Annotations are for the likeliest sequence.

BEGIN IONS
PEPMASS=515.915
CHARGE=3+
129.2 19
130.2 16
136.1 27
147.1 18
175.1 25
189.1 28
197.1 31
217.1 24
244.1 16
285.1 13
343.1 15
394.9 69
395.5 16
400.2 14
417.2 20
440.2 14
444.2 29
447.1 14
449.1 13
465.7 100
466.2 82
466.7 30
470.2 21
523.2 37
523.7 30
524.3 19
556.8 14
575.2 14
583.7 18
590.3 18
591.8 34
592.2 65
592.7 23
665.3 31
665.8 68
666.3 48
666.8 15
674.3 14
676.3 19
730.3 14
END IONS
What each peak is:
y1 175.1
y3 417.2
y7++ 465.7
y8++ 523.2
y9++ 592.2
y9+++ 394.9
y10++ 665.8
y10+++ 444.2
y11++ 730.3
b2 217.1
y3-NH3 400.2
a2 189.1
Proposed sequence: SEFHDVREELER
Certainty: confident, 99%
Molecular formula: C65H100N20O24 | Theoretical neutral mass: 1544.7219 Da | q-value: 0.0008 | Protein: Chromosome segregation ATPase-like protein (Tery_1496, Q115P1) | Taxon: Trichodesmium erythraeum | Precursor neutral mass: 1544.723 Da | Residues whose order the peaks leave open: V6-E9, L10-E11

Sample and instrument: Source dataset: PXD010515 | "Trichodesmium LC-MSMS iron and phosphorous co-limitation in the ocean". This one is from Trichodesmium erythraeum IMS101. Trichodesmium erythraeum IMS101 was grown under replete, iron-limited, phosphorus-limited and Fe/P co-limited conditions. Cell lines had been selected under 380 or 750 ppm CO2 for about 7 years. The study compares label-free proteomes across nutrient and CO2 treatments with three biological replicates each. Experimental condition: strain: IMS101. Digestion: trypsin. The peptides were measured on Orbitrap Fusion. Fragment m/z values are accurate only to about 0.5.